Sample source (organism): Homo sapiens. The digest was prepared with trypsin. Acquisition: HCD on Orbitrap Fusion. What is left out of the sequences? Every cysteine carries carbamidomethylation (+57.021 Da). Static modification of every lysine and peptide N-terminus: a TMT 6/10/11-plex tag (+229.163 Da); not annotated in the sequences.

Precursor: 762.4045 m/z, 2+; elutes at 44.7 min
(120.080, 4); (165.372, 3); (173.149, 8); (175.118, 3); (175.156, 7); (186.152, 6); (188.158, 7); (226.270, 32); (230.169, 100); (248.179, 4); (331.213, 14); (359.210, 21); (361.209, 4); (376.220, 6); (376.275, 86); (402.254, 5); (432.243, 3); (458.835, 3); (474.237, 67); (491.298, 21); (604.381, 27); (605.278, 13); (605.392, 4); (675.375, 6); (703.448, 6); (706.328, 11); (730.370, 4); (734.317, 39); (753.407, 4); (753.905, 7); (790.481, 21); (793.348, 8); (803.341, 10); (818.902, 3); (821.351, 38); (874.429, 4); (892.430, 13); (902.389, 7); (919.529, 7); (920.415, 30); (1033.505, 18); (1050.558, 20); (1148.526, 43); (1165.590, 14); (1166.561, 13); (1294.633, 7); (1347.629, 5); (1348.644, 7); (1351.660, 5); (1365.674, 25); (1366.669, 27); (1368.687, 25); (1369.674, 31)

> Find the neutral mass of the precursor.
1522.794 Da. Working: subtract the proton mass 1.00728 from the m/z, then multiply by 2.

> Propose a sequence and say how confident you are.
- EDMESVLDK: very strong

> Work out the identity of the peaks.
tag ion: 230.169
a_1: 331.213
b_1: 359.210
y_1: 376.275
b_2: 474.237
y_2: 491.298
y_3: 604.381
b_3: 605.278
y_4: 703.448
a_4: 706.328
b_4: 734.317
y_5: 790.481
b_5-H2O: 803.341
b_5: 821.351
y_6: 919.529
b_6: 920.415
b_7: 1033.505
y_7: 1050.558
b_8: 1148.526
y_8: 1165.590

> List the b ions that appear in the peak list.
b1, b2, b3, b4, b5, b6, b7 and b8.

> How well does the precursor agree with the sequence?
-0.7 ppm, based on a calculated m/z of 762.4050.

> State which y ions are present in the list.
y1, y2, y3, y4, y5, y6, y7 and y8.